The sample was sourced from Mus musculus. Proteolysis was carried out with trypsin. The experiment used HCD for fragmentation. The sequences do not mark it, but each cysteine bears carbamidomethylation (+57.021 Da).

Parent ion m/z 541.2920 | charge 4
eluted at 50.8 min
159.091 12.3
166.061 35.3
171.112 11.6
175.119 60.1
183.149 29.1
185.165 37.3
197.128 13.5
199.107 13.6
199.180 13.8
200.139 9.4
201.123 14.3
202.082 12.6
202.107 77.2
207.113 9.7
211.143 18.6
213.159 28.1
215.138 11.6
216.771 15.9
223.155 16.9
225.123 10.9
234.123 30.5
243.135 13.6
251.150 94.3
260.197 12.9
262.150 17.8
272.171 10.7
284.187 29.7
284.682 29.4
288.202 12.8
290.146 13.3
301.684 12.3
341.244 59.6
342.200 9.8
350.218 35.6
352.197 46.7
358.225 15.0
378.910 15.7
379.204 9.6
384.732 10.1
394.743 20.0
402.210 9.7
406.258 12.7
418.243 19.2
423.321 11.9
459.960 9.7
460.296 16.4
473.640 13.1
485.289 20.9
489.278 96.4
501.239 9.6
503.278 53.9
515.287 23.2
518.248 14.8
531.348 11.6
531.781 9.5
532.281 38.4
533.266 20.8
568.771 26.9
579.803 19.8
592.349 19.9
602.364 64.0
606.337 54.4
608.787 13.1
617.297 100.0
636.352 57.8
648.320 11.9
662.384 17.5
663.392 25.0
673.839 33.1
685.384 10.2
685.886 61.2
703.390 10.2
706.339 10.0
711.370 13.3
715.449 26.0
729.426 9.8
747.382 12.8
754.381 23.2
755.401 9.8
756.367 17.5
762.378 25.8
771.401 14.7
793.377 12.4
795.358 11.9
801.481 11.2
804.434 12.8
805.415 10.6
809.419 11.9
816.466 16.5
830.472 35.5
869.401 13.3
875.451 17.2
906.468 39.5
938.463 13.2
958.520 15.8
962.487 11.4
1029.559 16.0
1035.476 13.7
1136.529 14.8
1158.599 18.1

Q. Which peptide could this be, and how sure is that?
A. LQHINPLLPTCLNKEESR
Estimated probability: 0.98

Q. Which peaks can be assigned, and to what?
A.
  175.119 y1
  225.123 b2-17
  262.150 y2
  352.197 b6^2
  379.204 b3
  518.248 y8^2
  568.771 y9^2
  606.337 b5
  608.787 y10-17^2
  617.297 y10^2
  648.320 y5
  673.839 y11^2
  685.384 b6-18
  703.390 b6
  762.378 y6
  816.466 b7
  875.451 y7
  1035.476 y8
  1136.529 y9
Probable co-eluting peptide: IHVLEAQDLIAKDR/3 at m/z 540.97, with b2 251.150, y2 290.146, b3 350.218, y3 418.243, y4 489.278, y5 602.364, y6 715.449, y7 830.472, b8 906.468